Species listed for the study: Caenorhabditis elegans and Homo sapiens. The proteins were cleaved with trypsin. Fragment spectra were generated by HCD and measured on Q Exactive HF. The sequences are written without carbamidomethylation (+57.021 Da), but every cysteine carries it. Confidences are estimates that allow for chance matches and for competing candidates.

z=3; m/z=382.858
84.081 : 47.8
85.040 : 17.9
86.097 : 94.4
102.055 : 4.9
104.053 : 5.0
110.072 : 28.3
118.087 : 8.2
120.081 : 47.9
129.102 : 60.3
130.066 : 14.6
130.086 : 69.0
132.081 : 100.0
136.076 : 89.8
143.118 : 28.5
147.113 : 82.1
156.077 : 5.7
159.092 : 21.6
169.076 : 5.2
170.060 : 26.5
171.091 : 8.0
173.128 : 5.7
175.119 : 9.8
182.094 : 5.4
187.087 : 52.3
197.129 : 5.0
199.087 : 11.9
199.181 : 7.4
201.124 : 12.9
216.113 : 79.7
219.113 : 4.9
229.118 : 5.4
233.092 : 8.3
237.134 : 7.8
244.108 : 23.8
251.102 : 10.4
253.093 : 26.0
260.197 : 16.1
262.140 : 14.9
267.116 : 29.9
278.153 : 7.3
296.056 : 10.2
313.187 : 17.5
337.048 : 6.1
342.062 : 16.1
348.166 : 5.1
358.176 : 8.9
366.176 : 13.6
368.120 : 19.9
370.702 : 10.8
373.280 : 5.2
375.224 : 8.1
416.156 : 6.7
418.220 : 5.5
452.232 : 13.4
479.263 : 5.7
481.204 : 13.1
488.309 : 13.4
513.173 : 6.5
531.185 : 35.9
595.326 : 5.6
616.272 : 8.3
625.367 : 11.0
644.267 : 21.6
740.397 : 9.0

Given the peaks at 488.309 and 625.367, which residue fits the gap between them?
For a gap of 137.058, the match is histidine (H), with residue mass 137.059.

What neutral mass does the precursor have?
Subtract 1.00728 from the m/z and multiply the result by 3: 1145.552 Da.

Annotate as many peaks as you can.
147.113 -> y1 | 260.197 -> y2 | 373.280 -> y3 | 488.309 -> y4 | 625.367 -> y5 | 313.187 -> y5^2 | 740.397 -> y6 | 370.702 -> y6^2 | 452.232 -> y7^2 | 244.108 -> b2 | 129.102 -> y1-H2O | 130.086 -> y1-NH3 | 216.113 -> a2 | 201.124 -> int. DI-CO | 229.118 -> int. DI | 253.093 -> int. DH | 366.176 -> int. HDI | 368.120 -> int. DHD | 416.156 -> int. YDH | 479.263 -> int. HDII | 481.204 -> int. DHDI | 531.185 -> int. YDHD | 84.081 -> Imm-K-NH3 | 86.097 -> Imm-L/I | 110.072 -> Imm-H | 136.076 -> Imm-Y | 159.092 -> Imm-W

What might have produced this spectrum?
GWYDHDIIK - 99%

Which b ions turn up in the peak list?
b2.